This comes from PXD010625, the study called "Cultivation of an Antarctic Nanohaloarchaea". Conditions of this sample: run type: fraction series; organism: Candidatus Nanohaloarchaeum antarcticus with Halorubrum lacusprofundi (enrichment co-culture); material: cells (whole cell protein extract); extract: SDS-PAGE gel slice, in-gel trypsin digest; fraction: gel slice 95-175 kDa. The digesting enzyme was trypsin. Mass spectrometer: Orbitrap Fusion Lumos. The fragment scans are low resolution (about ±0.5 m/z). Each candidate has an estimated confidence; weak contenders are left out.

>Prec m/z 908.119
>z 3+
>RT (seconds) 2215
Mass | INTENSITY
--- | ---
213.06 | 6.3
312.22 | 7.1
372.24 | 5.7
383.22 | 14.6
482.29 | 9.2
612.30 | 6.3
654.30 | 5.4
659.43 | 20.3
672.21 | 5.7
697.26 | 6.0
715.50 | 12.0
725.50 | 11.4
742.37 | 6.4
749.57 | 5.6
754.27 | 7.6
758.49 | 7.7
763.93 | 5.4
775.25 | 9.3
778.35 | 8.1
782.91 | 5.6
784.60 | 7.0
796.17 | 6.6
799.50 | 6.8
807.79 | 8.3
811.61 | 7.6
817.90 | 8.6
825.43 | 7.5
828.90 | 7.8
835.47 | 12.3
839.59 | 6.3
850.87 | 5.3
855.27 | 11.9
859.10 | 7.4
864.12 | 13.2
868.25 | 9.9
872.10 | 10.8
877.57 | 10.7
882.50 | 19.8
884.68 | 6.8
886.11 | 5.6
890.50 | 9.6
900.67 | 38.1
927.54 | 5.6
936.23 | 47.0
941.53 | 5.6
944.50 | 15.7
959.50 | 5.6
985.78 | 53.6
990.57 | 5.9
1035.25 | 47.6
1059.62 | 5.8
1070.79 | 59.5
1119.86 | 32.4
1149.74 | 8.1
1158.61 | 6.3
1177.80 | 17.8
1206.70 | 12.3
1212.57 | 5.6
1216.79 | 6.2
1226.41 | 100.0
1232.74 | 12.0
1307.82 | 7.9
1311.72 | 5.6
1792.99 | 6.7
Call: DGVPDVAVVAGPTDRDVDAVDLGGWAR
Probability correct: 99%
Mods: none
Chemical formula: C117H184N34O41
Theoretical neutral mass: 2721.3358 Da
Matched intensity: 59%
Bond coverage: 15 of 26
Stretches of unproven order: D1-G2, P12-D14, V17-D18, A19-D21, L22-R27
Fragment ions:
  654.30 b7
  659.43 y6
  715.50 y13^2
  725.50 b15^2
  763.93 y14-H2O^2
  782.91 b16^2
  817.90 y24^3
  835.47 b9-NH3
  850.87 y25^3
  872.10 y16^2
  900.67 y17^2
  936.23 y18^2
  944.50 y9
  985.78 y19^2
  1035.25 y20^2
  1070.79 y21^2
  1119.86 y22^2
  1158.61 y11
  1177.80 y23^2
  1226.41 y24^2